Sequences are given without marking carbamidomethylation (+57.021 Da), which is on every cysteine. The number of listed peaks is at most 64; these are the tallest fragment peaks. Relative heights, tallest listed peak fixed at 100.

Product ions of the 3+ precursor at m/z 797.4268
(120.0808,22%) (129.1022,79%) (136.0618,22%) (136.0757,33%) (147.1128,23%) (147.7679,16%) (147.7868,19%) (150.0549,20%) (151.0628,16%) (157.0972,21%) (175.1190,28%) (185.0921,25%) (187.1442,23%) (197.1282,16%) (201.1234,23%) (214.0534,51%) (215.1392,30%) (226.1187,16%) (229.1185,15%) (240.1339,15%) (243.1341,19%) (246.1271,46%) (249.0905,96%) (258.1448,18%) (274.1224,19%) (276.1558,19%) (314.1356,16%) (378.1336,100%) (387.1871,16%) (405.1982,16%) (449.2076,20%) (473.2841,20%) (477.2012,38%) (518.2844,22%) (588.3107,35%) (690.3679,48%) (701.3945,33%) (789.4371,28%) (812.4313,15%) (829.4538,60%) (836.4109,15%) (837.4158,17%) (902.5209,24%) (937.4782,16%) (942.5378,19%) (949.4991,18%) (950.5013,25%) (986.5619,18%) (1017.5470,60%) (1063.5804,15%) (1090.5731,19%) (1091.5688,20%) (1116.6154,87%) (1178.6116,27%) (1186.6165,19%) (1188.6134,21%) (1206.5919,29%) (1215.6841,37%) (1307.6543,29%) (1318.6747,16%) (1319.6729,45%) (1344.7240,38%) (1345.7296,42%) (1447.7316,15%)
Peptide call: no reliable match
Neutral mass: 2389.259 Da

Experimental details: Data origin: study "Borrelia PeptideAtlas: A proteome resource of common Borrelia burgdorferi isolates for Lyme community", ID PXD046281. Material from Borreliella burgdorferi was analysed. Sample conditions: run type: fraction series; strain: B31-5A4; extract: total proteome, high pH reversed-phase fractionation; fraction: fraction 3.